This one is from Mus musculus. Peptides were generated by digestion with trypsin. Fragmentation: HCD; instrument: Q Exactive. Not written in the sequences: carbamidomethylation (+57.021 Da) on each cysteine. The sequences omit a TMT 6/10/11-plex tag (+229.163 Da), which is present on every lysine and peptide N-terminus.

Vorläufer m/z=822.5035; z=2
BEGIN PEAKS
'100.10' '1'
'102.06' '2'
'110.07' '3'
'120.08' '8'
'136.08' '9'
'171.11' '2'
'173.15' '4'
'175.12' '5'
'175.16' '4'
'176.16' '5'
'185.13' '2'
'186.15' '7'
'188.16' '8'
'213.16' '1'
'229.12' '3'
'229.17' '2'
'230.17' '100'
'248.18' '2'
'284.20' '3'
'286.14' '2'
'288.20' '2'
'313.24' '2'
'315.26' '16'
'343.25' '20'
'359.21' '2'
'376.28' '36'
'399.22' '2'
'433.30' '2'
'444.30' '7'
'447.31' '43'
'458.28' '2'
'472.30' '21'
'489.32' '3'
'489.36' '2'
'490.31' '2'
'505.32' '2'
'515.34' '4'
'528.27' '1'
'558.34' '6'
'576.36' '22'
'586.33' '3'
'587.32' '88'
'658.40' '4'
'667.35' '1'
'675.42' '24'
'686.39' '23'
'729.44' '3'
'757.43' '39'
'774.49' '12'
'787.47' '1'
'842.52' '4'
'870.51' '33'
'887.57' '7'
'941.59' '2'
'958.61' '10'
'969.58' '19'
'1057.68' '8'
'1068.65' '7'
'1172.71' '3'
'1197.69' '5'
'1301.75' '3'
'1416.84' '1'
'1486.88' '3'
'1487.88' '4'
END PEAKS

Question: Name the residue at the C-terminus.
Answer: Lysine (K)

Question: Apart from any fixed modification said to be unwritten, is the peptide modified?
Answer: No, none to report.

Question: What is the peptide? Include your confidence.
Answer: LEDVALVVEAK (confident, 99%)

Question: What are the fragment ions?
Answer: 102.06 (imm E); 171.11 (int VA); 185.13 (int AL); 213.16 (int LV); 229.12 (int VE); 230.17 (intact tag); 284.20 (int VAL); 286.14 (int DVA); 315.26 (a_1); 343.25 (b_1); 376.28 (y_1); 399.22 (int DVAL); 444.30 (a_2); 447.31 (y_2); 472.30 (b_2); 558.34 (y_3-H2O); 576.36 (y_3); 587.32 (b_3); 658.40 (y_4-NH3); 675.42 (y_4); 686.39 (b_4); 729.44 (a_5); 757.43 (b_5); 774.49 (y_5); 842.52 (a_6); 870.51 (b_6); 887.57 (y_6); 941.59 (y_7-NH3); 958.61 (y_7); 969.58 (b_7); 1057.68 (y_8); 1068.65 (b_8); 1172.71 (y_9); 1197.69 (b_9); 1301.75 (y_10)

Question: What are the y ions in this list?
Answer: y1, y2, y3, y4, y5, y6, y7, y8, y9 and y10.

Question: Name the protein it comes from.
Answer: Xaa-Pro aminopeptidase 2 (Xpnpep2, B1AVD1), residues 568 to 578.

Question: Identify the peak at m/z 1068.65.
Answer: m/z 1068.65 corresponds to b_8, i.e. the first 8 residues (LEDVALVV), charge 1+.